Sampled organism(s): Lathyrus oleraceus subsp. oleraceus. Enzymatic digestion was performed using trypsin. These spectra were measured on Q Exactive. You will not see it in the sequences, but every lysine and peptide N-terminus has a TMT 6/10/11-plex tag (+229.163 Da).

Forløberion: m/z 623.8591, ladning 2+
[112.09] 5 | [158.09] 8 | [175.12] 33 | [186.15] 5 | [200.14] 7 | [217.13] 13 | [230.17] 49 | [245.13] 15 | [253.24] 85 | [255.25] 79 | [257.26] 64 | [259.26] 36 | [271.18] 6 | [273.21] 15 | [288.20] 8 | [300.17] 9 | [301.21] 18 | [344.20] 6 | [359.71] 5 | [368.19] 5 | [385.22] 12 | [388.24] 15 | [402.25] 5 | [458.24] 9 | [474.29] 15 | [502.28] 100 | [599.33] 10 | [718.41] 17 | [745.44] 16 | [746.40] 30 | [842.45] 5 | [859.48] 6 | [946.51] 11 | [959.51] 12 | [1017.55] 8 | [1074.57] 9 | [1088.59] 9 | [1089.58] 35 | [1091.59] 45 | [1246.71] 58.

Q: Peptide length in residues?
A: Residue count: 9.

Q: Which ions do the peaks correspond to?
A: 112.09 = immonium R-NH3, 158.09 = y1-NH3, 175.12 = y1, 230.17 = tag ion, 271.18 = y2-NH3, 273.21 = a1, 288.20 = y2, 301.21 = b1, 344.20 = int(PFV), 385.22 = y3-NH3, 388.24 = b2, 402.25 = y3, 458.24 = int(NPFV), 474.29 = a3, 502.28 = b3, 599.33 = b4, 718.41 = a5, 745.44 = y6, 746.40 = b5, 842.45 = y7-NH3, 859.48 = y7, 946.51 = y8, 959.51 = b7, 1246.71 = parent

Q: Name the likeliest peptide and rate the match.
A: ASNPFVNLR
Chance of being right: 99%
Also possible: none close

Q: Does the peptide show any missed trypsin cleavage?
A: No, none.

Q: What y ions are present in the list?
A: y1, y2, y3, y6, y7 and y8.

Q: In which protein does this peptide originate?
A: UDP-arabinopyranose mutase (KIW84_036192, A0A9D4Y4X1, Pisum sativum), residues 266 to 274; it is shared, with other genes numbering 1.